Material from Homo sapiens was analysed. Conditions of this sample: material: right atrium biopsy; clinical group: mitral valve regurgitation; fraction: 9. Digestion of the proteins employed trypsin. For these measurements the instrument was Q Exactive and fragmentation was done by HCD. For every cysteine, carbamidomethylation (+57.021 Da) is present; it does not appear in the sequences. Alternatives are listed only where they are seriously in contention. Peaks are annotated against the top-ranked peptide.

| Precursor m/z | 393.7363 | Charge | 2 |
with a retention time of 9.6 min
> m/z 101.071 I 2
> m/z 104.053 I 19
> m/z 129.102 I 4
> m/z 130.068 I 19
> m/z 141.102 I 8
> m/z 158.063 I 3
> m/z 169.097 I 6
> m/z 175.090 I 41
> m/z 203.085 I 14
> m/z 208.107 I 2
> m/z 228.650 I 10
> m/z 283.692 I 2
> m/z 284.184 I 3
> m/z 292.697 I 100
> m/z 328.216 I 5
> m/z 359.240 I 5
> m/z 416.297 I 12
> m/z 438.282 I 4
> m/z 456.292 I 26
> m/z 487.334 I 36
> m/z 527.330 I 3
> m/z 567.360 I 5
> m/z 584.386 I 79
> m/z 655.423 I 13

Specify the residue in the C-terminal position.
K, lysine.

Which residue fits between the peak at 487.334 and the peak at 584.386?
Taking the difference yields 97.052, in agreement with proline (P), residue mass 97.053.

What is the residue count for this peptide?
Its length is 7 residues.

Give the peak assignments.
ion	m/z
M immonium	104.053
y1-H2O	129.102
AP-CO internal	141.102
AP internal	169.097
a2	175.090
b2	203.085
y5-NH3 2+	284.184
y5 2+	292.697
y6 2+	328.216
y3	416.297
PALR internal	438.282
y4	487.334
y5-NH3	567.360
y5	584.386
y6	655.423

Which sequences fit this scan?
MAPALRK
Est. probability: 0.98

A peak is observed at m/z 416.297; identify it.
Ion: y3. m/z: 416.297. Corresponds to the last 3 residues (LRK), charge 1+.

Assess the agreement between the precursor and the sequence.
The theoretical m/z is 393.7364, which gives an error of -0.2 ppm.